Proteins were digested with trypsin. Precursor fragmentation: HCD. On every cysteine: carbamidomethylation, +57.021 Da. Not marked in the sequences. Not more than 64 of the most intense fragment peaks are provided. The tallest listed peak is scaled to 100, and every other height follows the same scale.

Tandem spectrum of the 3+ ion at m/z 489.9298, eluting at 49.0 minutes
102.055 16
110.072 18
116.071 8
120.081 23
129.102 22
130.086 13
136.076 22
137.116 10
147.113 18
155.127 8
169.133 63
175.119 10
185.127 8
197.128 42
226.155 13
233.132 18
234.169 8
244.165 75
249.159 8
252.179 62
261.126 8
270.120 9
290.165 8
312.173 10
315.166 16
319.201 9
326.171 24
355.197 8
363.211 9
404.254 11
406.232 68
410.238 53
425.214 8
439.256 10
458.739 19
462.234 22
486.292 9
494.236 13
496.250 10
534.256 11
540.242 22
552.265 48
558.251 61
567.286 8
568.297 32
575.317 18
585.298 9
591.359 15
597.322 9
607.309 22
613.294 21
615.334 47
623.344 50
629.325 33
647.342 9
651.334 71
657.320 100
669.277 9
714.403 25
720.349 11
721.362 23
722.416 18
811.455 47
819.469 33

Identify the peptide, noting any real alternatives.
* [Acetyl]-ERETVPVELEPK 99%

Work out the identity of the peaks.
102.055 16 immonium E
110.072 18 ?
116.071 8 ?
120.081 23 ?
129.102 22 y1-H2O
130.086 13 y1-NH3
136.076 22 ?
137.116 10 ?
147.113 18 y1
155.127 8 ?
169.133 63 ?
175.119 10 ?
185.127 8 ?
197.128 42 ?
226.155 13 y2-H2O
233.132 18 ?
234.169 8 ?
244.165 75 y2
249.159 8 ?
252.179 62 ?
261.126 8 ?
270.120 9 ?
290.165 8 ?
312.173 10 ?
315.166 16 ?
319.201 9 ?
326.171 24 PVE internal
355.197 8 y3-H2O
363.211 9 ?
404.254 11 ?
406.232 68 y7^2
410.238 53 ?
425.214 8 ?
439.256 10 PVEL internal
458.739 19 ?
462.234 22 ?
486.292 9 y4
494.236 13 ?
496.250 10 ?
534.256 11 ?
540.242 22 b4-H2O
552.265 48 ?
558.251 61 b4
567.286 8 ?
568.297 32 PVELE internal
575.317 18 ?
585.298 9 ?
591.359 15 ?
597.322 9 y5-H2O
607.309 22 ?
613.294 21 ?
615.334 47 y5
623.344 50 ?
629.325 33 a5
647.342 9 ?
651.334 71 ?
657.320 100 b5
669.277 9 ?
714.403 25 y6
720.349 11 ?
721.362 23 ?
722.416 18 ?
811.455 47 y7
819.469 33 ?

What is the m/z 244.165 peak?
Assignment for m/z 244.165: y2, i.e. the last 2 residues (PK), charge 1+.

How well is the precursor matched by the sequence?
Taking 489.9278 as the calculated m/z, the error equals +4.0 ppm.

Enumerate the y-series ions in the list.
y1, y2, y4, y5, y6 and y7.

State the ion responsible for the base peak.
m/z: 657.320 | Ion: b5 | Description: the first 5 residues (ERETV), charge 1+